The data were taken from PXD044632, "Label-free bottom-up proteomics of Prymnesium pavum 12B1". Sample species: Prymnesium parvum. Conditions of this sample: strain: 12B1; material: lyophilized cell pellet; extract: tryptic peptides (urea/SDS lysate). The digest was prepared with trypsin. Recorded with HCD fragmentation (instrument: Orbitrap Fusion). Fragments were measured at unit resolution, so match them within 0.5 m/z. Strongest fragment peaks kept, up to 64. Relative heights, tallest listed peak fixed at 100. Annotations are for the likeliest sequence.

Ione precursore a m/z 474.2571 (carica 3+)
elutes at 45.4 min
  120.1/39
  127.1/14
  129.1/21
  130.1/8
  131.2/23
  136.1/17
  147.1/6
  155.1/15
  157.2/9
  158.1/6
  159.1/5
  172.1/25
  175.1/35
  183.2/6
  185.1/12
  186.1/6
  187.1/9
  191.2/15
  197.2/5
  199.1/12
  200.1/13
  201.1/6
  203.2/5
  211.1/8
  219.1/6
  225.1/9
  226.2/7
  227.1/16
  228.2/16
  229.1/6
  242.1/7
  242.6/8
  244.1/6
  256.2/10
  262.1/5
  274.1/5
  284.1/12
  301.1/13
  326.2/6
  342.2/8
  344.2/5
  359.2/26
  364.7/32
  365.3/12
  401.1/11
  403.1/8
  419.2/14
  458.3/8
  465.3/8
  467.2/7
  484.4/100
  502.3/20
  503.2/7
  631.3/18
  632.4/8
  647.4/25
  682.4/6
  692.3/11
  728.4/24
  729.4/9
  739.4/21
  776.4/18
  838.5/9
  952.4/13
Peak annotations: 175.1 is y1 +R; 262.1 is y2 +S; 359.2 is y3 +P; 458.3 is y4 +V; 838.5 is y8; 952.4 is y9 +N; 242.1 is b2 +LQ; 157.2 is y1-H2O; 244.1 is y2-H2O; 225.1 is b2-NH3; 739.4 is y7 or b7
Ranking: {"LQNLNVGSHVPSR": 0.99}
Molecular formula: C60H101N21O19; Precursor error: -6.2 ppm; Matched intensity: 17%; Cleavages seen: 7 of 12; Organism: Prymnesium parvum; Stretches of unproven order: L1-Q2, N3-L4, V6-H9